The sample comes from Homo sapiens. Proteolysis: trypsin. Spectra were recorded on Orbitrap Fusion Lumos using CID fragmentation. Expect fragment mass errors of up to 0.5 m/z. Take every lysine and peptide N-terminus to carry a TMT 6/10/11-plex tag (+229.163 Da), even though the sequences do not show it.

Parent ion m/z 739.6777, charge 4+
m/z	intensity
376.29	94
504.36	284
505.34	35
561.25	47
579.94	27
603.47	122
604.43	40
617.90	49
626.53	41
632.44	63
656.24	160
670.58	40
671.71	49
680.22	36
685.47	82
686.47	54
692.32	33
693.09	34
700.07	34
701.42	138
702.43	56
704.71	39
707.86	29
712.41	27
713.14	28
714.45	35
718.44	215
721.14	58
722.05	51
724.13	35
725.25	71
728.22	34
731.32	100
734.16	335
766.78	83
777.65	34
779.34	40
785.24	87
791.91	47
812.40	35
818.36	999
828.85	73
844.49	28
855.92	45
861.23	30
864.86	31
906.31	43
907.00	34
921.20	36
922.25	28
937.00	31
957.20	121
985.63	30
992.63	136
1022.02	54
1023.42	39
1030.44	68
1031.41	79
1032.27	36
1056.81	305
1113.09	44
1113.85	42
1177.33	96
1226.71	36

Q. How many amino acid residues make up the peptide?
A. Length: 22 residues.

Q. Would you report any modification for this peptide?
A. Yes, list oxidation on M2.

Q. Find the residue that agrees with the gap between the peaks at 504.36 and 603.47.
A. The two peaks differ by 99.11; this matches valine (V), residue mass 99.07.

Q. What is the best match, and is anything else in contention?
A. LM[+15.9949]ALGPIRLEQDQTTAQLQVQK
Confidence: 99%

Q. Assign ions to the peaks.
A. y1 at 376.29, y2 at 504.36, y3 at 603.47, y5 at 844.49, b3 at 561.25, b11^2 at 734.16, b15^2 at 957.20, b16^2 at 992.63, b17^2 at 1056.81, b19^2 at 1177.33, b20^2 at 1226.71, b5 or y4 at 731.32, y2+i at 505.34, y3+i at 604.43